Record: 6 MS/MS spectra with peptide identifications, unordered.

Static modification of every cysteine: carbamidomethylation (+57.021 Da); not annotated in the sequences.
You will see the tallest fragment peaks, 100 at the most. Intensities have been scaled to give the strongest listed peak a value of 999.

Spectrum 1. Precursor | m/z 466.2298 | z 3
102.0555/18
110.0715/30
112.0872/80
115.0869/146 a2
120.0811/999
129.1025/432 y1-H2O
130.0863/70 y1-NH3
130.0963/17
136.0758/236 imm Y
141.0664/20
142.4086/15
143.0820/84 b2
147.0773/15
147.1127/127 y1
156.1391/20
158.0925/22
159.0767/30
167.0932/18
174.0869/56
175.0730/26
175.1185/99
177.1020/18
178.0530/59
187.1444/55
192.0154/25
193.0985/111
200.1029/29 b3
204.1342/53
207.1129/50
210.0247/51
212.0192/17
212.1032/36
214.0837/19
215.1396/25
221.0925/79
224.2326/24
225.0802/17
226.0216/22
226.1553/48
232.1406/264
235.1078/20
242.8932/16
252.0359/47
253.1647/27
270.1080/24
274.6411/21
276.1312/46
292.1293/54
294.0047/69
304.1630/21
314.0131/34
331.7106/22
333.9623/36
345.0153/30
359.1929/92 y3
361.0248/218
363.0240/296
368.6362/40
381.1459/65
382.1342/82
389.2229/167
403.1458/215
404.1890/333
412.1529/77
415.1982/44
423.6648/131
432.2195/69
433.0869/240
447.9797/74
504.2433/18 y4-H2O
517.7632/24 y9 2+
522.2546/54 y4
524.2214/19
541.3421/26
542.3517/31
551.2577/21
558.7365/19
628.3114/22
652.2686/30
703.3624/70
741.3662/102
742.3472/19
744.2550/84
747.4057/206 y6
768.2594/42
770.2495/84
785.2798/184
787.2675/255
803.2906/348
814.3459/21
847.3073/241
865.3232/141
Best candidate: AAGYATDPKYPDK - 0.90
PTMs: none
Monoisotopic mass: 1395.6670 Da
Bond coverage: 7 of 12
Measured neutral mass: 1395.668 Da

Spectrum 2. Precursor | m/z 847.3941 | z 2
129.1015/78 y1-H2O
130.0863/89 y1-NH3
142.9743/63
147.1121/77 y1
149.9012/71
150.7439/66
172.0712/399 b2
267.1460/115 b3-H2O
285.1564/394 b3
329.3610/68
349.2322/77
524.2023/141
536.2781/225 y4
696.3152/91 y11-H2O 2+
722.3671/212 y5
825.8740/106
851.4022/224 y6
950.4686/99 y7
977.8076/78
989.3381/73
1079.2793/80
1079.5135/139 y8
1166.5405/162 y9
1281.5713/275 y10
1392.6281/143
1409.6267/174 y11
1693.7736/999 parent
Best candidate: NGLQDSEVEWNFQK - 0.99
PTMs: none
Monoisotopic mass: 1692.7744 Da
Bond coverage: 10 of 13
Measured neutral mass: 1692.774 Da

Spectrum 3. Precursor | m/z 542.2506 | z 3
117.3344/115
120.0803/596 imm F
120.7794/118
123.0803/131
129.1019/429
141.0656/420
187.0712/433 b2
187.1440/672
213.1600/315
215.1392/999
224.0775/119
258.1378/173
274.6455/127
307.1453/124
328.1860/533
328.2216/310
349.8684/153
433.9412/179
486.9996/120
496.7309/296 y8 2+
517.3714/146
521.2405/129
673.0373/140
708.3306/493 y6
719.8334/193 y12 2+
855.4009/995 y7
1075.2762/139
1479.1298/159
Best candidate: ADADFLHFSPEGYR - 0.90
PTMs: none
Monoisotopic mass: 1623.7318 Da
Bond coverage: 4 of 13
From protein: Enterochelin esterase (SAMN05444388_11735, A0A1M5VFJ6)
Protein positions: 249-262
Measured neutral mass: 1623.730 Da

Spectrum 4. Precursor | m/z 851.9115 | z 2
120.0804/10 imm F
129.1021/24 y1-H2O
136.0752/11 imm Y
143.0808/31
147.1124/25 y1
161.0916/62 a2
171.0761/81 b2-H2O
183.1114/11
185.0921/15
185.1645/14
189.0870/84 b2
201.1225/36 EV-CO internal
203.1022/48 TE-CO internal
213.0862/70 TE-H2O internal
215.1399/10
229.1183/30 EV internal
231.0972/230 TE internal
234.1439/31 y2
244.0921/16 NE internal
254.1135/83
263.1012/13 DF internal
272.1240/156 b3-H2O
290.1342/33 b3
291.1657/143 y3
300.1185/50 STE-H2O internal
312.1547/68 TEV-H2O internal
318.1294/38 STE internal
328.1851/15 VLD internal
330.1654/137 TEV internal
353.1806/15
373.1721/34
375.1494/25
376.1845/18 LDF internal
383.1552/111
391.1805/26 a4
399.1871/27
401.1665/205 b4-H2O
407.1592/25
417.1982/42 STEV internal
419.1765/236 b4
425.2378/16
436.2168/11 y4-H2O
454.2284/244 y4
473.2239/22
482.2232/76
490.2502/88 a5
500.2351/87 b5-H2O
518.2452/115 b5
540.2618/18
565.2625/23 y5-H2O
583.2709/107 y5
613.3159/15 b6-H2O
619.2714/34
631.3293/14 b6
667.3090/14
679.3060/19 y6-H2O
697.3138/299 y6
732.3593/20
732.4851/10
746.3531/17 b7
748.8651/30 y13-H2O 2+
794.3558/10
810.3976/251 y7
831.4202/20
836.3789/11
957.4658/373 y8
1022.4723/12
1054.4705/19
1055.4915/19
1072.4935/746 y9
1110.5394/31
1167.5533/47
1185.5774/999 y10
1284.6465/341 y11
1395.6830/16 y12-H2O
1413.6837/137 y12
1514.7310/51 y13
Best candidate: TSTEVLDFLNEYGSK - 0.99
PTMs: none
Monoisotopic mass: 1701.8097 Da
Bond coverage: 13 of 14
From protein: 3-hydroxyacyl-CoA dehydrogenase (SAMN05444388_102309, A0A1M5IZE1)
Protein positions: 179-193
Measured neutral mass: 1701.808 Da

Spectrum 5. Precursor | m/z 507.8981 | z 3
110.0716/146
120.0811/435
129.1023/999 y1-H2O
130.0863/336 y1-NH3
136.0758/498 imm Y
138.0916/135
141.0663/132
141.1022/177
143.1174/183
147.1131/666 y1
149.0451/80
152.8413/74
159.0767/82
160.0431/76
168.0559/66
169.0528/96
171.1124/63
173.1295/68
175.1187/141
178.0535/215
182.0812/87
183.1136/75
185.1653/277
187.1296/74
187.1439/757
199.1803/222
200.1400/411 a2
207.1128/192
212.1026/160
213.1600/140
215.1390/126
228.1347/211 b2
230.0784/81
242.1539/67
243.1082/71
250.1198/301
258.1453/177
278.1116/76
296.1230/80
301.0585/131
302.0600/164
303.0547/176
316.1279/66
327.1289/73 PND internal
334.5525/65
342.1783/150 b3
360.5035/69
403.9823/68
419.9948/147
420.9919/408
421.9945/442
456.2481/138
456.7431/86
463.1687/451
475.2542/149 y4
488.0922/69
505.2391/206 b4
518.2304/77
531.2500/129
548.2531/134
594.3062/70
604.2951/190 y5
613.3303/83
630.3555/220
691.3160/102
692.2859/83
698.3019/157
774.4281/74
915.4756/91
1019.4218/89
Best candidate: NINYPNDSEDNVK - 0.99
PTMs: none
Monoisotopic mass: 1520.6743 Da
Bond coverage: 6 of 12
Measured neutral mass: 1520.672 Da

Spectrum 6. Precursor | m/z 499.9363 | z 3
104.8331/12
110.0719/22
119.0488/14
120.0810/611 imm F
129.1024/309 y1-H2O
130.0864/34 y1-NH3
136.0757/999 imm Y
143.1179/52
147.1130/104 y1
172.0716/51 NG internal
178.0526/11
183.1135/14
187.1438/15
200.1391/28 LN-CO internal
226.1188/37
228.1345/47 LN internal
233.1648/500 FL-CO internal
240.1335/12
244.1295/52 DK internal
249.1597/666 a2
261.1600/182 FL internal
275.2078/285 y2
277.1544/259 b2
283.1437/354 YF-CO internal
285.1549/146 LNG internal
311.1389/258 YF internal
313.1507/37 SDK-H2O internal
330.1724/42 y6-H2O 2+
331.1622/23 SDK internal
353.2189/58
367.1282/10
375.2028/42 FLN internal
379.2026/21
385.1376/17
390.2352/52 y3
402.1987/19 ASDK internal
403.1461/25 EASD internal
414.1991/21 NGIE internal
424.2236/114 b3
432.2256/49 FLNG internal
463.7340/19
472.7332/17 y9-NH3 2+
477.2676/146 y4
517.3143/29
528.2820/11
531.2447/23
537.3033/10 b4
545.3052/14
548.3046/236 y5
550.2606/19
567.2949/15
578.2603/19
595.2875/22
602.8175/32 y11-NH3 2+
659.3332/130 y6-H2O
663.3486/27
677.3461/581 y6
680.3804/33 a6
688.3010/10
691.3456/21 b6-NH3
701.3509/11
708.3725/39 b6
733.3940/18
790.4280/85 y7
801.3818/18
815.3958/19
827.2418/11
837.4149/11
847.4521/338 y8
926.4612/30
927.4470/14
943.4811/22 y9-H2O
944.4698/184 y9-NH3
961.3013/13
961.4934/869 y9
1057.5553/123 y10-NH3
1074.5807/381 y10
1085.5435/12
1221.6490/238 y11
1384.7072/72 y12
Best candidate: IYFLNGIEASDKK - 0.99
PTMs: none
Monoisotopic mass: 1496.7875 Da
Bond coverage: 12 of 12
From protein: Tetratricopeptide repeat-containing protein (SAMN05444388_1117, A0A1M5T6F1)
Protein positions: 74-86
Measured neutral mass: 1496.787 Da

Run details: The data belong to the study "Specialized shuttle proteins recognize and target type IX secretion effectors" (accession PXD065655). Sample organism: Flavobacterium johnsoniae. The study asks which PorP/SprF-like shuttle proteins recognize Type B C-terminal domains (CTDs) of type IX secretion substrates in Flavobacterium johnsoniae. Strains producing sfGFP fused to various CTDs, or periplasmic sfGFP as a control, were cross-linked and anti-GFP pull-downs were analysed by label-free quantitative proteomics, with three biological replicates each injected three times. The proteins were cleaved with trypsin. The data come from Q Exactive Plus. Fragment m/z values are singly charged equivalents where a charge could be assigned, and as recorded otherwise.